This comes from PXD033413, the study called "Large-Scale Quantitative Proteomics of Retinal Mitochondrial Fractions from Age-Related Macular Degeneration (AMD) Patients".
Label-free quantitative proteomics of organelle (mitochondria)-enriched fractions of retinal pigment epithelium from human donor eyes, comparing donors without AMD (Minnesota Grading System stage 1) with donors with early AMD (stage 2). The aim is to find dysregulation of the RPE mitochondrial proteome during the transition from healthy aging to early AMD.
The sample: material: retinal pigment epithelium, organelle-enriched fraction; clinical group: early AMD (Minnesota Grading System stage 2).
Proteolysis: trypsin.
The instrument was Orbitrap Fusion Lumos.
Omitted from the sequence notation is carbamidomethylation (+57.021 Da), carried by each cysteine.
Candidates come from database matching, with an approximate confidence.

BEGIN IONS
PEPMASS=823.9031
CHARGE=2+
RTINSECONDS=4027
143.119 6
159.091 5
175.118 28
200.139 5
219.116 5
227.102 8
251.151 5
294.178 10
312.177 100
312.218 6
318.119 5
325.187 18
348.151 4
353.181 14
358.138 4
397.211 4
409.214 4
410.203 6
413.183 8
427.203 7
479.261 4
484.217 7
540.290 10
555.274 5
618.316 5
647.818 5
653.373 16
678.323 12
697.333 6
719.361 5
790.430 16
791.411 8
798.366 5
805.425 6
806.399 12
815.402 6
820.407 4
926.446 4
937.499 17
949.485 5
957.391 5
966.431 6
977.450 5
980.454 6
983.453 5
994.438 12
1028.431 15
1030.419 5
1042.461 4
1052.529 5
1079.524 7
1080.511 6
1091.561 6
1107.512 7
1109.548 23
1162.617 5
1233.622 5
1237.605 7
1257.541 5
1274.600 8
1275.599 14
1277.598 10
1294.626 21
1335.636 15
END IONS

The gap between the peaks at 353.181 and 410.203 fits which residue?
The observed gap, 57.022, agrees with the residue mass of glycine (G), 57.021.

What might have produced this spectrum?
[Gln->pyro-Glu]-QAAVGQGDFHLLDHR (confident)

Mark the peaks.
175.12 y1; 312.18 y2; 427.20 y3; 540.29 y4; 653.37 y5; 790.43 y6; 937.50 y7; 1052.53 y8; 1109.55 y9; 555.27 y9 2+; 1237.61 y10; 1294.63 y11; 647.82 y11 2+; 353.18 b4; 410.20 b5; 994.44 b10; 1107.51 b11; 1335.64 b13; 1277.60 y11-NH3; 325.19 a4; 1079.52 a11; 251.15 internal HL; 358.14 internal GQGD; 479.26 internal HLLD

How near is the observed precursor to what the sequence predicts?
The expected m/z is 823.9053, making the error -2.7 ppm.